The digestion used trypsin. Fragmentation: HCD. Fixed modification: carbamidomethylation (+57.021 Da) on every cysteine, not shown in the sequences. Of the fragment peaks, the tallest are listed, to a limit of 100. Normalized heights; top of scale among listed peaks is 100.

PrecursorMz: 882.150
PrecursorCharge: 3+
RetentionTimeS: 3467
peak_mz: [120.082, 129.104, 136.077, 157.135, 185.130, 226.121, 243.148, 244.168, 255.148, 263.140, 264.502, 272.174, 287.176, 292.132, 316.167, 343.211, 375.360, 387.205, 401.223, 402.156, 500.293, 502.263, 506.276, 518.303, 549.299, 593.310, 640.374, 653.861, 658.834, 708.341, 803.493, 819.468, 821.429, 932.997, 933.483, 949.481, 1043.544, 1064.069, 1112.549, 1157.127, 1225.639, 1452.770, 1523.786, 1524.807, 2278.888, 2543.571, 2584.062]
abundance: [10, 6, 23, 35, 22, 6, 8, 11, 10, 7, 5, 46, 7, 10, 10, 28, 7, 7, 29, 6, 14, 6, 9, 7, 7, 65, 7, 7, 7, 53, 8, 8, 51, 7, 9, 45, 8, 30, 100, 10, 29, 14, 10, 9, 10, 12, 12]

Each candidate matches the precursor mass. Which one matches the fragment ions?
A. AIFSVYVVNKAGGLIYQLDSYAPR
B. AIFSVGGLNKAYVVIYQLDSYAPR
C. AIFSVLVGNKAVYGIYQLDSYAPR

Which one? A, AIFSVYVVNKAGGLIYQLDSYAPR. Counting the matched b and y ions gives 17 for A, 13 for B and 13 for C.

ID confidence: 99%
Matched peaks: 1112.549: y9; 593.310: y5; 708.341: y6; 821.429: y7; 272.174: y2; 949.481: y8; 157.135: a2; 1064.069: y19++; 1225.639: y10; 401.223: b4-H2O; 343.211: y3; 136.077: immonium Y; 185.130: b2; 1452.770: y13; 500.293: b5-H2O; 1157.127: y21++; 292.132: internal-YQ; 120.082: immonium F; 1523.786: y14; 255.148: y2-NH3; 506.276: y4; 243.148: internal-NK; 932.997: y17++; 263.140: internal-VY; 653.861: b13++; 518.303: b5